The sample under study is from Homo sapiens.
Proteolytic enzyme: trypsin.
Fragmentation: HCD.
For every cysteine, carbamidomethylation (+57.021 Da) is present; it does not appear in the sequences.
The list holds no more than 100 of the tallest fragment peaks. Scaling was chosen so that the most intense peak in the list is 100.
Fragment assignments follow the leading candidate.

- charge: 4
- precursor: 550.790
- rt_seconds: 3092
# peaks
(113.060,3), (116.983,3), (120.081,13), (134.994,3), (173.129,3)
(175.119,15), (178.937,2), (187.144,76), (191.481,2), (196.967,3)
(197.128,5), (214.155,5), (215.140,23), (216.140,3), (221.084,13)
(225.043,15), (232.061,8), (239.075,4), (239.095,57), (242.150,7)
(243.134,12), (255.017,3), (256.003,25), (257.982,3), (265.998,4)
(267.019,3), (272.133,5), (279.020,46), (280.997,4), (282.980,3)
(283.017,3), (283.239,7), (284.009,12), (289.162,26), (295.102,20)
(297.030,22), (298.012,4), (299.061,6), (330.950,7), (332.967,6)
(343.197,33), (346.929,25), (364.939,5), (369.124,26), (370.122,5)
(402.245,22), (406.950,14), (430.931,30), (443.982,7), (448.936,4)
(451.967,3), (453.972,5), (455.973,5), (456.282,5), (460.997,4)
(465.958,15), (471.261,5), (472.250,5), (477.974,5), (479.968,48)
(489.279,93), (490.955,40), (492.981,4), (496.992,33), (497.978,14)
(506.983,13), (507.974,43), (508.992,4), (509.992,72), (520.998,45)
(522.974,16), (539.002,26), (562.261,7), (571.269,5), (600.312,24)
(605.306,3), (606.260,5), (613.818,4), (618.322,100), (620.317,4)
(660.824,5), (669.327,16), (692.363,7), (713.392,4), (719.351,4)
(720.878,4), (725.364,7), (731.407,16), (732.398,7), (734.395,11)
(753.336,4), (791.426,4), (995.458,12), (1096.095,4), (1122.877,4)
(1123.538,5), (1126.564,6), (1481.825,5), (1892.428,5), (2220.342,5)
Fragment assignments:
175.12,y1 +R
289.16,y2 +N
402.25,y3 +L
489.28,y4 +S
618.32,y5 +E
731.41,y6 +L
215.14,b2 +TI
343.20,b3 +Q
456.28,b4 +I
732.40,b6 +EF
791.43,b14^2+
272.13,y2-17
471.26,y4-18
472.25,y4-17
600.31,y5-18
713.39,y6-18
197.13,b2-18
669.33,b12-18^2+
187.14,a2
120.08,immonium F
Rank 1: TIQIEFPQHSSSLLESLNR isolated at M+1
Confidence: 0.90
Modifications: none
Elemental formula: C96H155N27O32
Explained intensity: 34%
Bonds covered: 10 of 18
Protein: Zinc finger and BTB domain-containing protein 9 (ZBTB9, Q96C00)
Protein's organism: Homo sapiens
Order taken from the database: T1-I2, E5-F6, P7-L13